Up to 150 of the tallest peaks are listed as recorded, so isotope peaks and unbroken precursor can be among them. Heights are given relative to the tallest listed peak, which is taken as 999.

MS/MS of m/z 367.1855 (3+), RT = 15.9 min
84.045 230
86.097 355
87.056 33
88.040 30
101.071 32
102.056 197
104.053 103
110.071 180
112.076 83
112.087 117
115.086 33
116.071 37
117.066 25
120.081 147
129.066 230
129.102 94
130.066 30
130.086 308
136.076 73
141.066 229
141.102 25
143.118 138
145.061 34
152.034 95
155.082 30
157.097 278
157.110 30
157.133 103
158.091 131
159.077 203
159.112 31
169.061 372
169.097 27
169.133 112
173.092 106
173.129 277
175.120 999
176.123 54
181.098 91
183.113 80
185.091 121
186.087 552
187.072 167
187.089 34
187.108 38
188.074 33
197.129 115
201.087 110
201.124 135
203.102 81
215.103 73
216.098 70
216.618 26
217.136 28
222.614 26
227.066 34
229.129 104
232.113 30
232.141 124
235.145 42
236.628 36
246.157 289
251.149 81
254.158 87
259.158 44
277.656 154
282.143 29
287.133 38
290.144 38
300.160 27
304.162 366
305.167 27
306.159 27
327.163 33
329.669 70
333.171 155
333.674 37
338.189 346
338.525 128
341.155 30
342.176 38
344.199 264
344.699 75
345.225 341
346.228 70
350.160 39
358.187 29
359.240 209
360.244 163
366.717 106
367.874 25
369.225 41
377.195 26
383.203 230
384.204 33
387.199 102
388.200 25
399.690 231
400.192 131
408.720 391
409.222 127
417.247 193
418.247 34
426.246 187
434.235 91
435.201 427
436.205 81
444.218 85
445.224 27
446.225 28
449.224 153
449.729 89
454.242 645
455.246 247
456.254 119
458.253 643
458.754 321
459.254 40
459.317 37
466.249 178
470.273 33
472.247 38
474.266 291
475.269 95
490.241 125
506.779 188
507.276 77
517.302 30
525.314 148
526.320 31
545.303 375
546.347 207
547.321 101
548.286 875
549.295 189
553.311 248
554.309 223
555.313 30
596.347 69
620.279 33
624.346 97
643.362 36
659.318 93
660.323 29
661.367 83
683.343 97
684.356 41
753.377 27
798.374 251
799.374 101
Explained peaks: 175.120: y1 | 304.162: y2 | 86.097: Imm-L/I | 798.374: y6 | 399.690: y6(2+) | 84.045: Imm-E-H2O | 102.056: Imm-E | 417.247: y3 | 110.071: Imm-H | 333.171: y5-H2O(2+) | 277.656: y4(2+) | 449.224: y7(2+) | 158.091: y1-NH3 | 400.192: y6(2+) M+1 | 185.091: b2-H2O | 112.087: Imm-R-NH3 | 799.374: y6 M+1 | 683.343: y5 | 449.729: y7(2+) M+1 | 203.102: b2 | 176.123: y1 M+1 | 342.176: y5(2+) | 287.133: y2-NH3 | 333.674: y5-H2O(2+) M+1 | 418.247: y3 M+1 | 88.040: Imm-D | 157.110: y1-H2O | 305.167: y2 M+1
Best match: TTVDEHLER, probability 99%
Modified residues: none; Chemical formula: C45H74N14O18; Matched intensity: 23%; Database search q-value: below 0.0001; Taxon: Frankia alni; Order not fixed by the main ion series: none

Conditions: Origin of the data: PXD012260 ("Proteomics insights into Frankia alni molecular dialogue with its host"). The sample was taken from Frankia alni ACN14a. Protease: trypsin. Source instrument: Q Exactive.